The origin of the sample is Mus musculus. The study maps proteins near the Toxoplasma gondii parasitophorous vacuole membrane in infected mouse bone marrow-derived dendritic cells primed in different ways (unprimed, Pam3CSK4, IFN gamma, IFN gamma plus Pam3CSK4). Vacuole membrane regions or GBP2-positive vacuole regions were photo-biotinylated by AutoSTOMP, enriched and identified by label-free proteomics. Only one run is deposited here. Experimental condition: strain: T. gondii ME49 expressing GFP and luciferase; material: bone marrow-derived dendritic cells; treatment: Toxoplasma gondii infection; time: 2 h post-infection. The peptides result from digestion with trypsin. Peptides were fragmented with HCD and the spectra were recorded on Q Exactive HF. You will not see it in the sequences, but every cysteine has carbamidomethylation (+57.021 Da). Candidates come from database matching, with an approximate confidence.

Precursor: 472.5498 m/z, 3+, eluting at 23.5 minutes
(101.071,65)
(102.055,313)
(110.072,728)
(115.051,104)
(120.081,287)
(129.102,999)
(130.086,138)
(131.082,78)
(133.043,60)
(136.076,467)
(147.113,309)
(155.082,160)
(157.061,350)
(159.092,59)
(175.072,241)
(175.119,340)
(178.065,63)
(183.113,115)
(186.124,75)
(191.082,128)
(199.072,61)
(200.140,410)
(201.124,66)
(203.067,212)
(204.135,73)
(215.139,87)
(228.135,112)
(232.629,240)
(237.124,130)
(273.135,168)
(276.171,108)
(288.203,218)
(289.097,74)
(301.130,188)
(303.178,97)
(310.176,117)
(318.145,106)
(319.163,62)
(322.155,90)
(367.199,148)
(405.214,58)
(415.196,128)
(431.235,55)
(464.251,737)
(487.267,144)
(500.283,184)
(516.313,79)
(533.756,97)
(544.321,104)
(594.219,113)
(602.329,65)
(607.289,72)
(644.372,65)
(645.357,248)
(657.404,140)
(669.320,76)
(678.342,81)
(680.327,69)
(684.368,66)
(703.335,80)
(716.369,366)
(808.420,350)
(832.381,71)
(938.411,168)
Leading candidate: SDFKEESEPGYK
How sure: 99%
Modifications: none | Formula: C62H90N14O24 | Error: +1.6 ppm | Source protein: Glutamine--tRNA ligase (Qars1, Q8BML9) | Location: 617-628 | Species: Mus musculus | Observed mass: 1414.628 Da | Stretches of unproven order: S1-D2, S7-E8
Explained peaks: 147.11 (y1); 310.18 (y2); 367.20 (y3); 464.25 (y4); 232.63 (y4^2+); 680.33 (y6); 938.41 (y8); 533.76 (y9^2+); 607.29 (y10^2+); 203.07 (b2); 129.10 (y1-H2O); 130.09 (y1-NH3); 175.07 (a2); 318.15 (int PGY); 405.21 (int FKE); 102.06 (E immonium); 120.08 (F immonium); 136.08 (Y immonium)